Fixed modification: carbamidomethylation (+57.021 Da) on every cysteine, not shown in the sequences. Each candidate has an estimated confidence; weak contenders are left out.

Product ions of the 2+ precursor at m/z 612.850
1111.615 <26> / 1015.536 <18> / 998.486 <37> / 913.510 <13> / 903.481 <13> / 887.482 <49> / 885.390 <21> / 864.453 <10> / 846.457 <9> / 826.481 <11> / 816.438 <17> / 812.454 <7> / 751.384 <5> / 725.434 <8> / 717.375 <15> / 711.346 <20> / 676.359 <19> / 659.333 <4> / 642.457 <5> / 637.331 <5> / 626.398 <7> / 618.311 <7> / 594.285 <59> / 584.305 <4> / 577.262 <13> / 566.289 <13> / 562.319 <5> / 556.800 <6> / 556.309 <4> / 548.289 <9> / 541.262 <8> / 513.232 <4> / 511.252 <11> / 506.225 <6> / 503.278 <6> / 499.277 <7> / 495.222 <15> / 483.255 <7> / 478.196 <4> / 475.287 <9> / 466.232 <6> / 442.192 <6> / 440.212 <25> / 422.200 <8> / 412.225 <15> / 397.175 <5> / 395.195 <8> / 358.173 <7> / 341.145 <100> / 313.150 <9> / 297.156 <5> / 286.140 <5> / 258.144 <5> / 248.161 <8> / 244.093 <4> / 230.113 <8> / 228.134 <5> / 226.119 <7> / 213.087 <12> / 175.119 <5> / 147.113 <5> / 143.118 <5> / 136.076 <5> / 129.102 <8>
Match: IN(deam)GLTHLNITK (80%)
Neutral mass: 1223.685 Da
Peak annotations: y1-H2O (129.10) | y1 (147.11) | y2 (248.16) | a3 (258.14) | b3 (286.14) | y4 (475.29) | y10++ (556.31) | b6 (637.33) | y6 (725.43) | y7 (826.48) | b8-H2O (846.46) | b8 (864.45) | y10 (1111.62)

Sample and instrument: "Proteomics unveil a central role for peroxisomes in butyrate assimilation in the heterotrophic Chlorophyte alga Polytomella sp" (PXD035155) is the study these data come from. Organism of origin: Polytomella sp. SAG 198.80. Conditions of this sample: strain: SAG 198.80; material: cells; medium: HBP medium with butyrate (1 gC/L); time: exponential growth phase. The protease here was trypsin. MS/MS acquired on Q Exactive HF.